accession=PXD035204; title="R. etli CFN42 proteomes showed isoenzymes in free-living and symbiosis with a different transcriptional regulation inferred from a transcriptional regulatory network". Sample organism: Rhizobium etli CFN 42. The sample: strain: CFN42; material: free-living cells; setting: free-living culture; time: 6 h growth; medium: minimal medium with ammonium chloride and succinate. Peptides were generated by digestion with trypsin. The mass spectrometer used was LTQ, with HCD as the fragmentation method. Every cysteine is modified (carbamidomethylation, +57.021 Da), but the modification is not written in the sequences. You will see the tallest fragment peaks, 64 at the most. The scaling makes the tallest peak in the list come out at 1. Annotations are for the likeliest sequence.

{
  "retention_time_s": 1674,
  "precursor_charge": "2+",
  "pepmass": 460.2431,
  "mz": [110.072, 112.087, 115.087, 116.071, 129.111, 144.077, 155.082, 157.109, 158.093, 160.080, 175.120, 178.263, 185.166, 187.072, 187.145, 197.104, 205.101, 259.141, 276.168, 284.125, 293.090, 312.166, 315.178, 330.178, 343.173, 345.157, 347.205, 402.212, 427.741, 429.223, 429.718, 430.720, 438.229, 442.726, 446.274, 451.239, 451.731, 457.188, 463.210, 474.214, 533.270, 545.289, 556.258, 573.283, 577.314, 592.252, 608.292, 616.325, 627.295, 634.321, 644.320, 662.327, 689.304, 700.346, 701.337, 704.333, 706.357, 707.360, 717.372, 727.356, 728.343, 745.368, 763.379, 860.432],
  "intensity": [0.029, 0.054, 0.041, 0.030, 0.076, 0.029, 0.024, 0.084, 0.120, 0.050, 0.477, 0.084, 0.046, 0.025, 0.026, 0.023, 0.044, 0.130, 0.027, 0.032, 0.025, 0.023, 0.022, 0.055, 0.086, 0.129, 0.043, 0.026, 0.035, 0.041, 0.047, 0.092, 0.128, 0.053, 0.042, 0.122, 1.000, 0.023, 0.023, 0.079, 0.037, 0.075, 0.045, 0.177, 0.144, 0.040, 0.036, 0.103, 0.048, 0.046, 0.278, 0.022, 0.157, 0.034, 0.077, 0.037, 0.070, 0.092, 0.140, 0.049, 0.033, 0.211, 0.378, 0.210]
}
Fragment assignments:
y1 +R 175.120
y2 +T 276.168
y3 +A 347.205
y4 +V 446.274
y5 +M 577.314
y6 +E 706.357
y7 +G 763.379
b3 +RGE 343.173
b4 +M 474.214
b5 +V 573.283
b6 +A 644.320
b7 +T 745.368
y1-H2O 157.109
y1-NH3 158.093
y2-NH3 259.141
y3-NH3 330.178
b2-NH3 197.104
b4-NH3 457.188
b5-NH3 556.258
b6-NH3 627.295
b7-H2O 727.356
b7-NH3 728.343
a3 315.178
a5 545.289
a6 616.325
a7 717.372
prec-H2O²⁺ 451.239
prec-NH3²⁺ 451.731
int(GE) 187.072
R-NH3 immonium 112.087
Putative peptide: RGEMVATR - high
PTMs: none
Chemical formula: C36H66N14O12S
Precursor mass error: +1.2 ppm
Bonds covered: 7 of 7
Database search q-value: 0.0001
Protein: Probable sugar ABC transporter, ATP-binding protein (RHE_CH00188, Q2KDS4)
Taxon: Rhizobium etli
Order not fixed by the main ion series: none